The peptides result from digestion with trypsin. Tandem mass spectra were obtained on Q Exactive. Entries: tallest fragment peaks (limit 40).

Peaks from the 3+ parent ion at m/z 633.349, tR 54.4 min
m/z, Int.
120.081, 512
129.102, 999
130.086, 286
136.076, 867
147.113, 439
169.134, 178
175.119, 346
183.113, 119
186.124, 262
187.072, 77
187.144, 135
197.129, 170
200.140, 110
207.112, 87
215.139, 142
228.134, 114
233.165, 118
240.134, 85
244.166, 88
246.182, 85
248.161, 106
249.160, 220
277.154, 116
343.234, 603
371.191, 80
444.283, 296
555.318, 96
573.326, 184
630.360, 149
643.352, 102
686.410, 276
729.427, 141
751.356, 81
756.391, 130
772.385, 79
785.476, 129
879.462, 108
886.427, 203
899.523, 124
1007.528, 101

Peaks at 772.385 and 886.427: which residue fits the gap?
Difference 114.042, in line with asparagine (N) (residue mass 114.043).

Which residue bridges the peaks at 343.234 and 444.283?
The residue mass of threonine (T) is 101.048, which matches the gap of 101.049.

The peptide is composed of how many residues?
18 residues in total.

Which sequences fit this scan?
GKTIEGGENLNVIETPVK (99%)

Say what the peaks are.
- 129.102: y1-H2O
- 130.086: y1-NH3
- 147.113: y1
- 186.124: b2
- 246.182: y2
- 343.234: y3
- 444.283: y4
- 555.318: y5-H2O
- 573.326: y5
- 686.410: y6
- 772.385: b8
- 785.476: y7
- 886.427: b9
- 899.523: y8

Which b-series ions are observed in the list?
b2, b8 and b9.

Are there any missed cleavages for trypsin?
1, on the C-terminal side of K2.

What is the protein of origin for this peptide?
Iron compound ABC transporter, periplasmic iron compound-binding protein, putative (TDE_0748, Q73PP9), residues 74 to 91.

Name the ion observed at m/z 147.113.
Ion: y1. m/z: 147.113. Corresponds to the last residue (K), charge 1+.